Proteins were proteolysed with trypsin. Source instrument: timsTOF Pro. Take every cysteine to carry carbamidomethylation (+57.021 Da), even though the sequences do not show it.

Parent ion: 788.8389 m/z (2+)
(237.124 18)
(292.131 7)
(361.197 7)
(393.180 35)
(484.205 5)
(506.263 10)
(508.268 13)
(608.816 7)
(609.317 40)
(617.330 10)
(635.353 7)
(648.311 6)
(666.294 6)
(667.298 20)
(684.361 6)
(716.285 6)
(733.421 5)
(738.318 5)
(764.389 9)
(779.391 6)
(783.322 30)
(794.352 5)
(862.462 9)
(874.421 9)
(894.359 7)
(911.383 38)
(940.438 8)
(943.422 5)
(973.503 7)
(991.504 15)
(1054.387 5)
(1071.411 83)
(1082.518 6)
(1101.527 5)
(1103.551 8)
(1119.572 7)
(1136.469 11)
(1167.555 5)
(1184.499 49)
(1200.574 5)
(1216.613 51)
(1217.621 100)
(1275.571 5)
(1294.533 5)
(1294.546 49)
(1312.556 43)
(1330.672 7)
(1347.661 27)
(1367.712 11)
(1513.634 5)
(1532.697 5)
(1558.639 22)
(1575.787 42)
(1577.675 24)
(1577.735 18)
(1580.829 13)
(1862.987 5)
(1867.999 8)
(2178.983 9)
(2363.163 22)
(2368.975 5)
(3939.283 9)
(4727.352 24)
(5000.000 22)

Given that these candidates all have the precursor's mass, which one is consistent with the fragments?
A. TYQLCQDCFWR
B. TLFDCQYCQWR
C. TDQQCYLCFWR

Option A: TYQLCQDCFWR.

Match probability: 99%
Peak identities: 237.124 a2; 361.197 y2; 393.180 b3; 506.263 b4; 508.268 y3; 666.294 b5; 738.318 y10++; 783.322 y5; 794.352 b6; 894.359 y6-NH3; 911.383 y6; 1054.387 y7-NH3; 1071.411 y7; 1184.499 y8; 1294.546 y9-H2O; 1312.556 y9